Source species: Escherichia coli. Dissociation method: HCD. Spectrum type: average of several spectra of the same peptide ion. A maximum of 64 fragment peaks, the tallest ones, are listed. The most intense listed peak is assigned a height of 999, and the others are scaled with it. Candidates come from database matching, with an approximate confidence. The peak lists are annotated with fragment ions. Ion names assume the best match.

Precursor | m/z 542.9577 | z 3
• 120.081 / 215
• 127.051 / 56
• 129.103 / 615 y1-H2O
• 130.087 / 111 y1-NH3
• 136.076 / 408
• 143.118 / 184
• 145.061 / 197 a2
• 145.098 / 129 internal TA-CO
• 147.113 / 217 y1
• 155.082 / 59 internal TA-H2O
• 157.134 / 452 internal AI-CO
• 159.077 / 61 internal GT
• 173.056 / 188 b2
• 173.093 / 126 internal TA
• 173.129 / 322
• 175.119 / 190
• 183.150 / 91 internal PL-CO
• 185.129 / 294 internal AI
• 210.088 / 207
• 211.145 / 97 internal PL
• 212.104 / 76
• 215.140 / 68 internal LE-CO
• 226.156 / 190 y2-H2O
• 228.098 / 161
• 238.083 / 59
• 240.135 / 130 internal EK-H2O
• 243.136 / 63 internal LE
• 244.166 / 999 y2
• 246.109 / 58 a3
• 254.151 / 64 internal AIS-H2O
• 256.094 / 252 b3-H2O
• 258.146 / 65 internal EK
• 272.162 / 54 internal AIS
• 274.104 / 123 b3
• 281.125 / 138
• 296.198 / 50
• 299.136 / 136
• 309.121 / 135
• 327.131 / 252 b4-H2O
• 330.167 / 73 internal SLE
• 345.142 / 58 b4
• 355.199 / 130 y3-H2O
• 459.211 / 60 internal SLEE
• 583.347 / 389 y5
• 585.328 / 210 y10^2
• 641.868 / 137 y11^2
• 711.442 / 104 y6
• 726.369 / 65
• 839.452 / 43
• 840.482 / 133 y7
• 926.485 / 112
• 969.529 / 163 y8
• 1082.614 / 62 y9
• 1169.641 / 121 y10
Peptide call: N[Deamidated]GTAISLEEKPLEPK (99%)
PTMs: deamidation on N1
Elemental formula: C71H119N17O26
Calculated monoisotopic mass: 1625.8512 Da
Backbone bonds with an ion: 11 of 14
Protein match: Glucose-1-phosphate thymidylyltransferase 1 (rfbA, P37744)
Position in protein: 154-168
Organism: Escherichia coli
Stretches of unproven order: N1-G2, P11-E13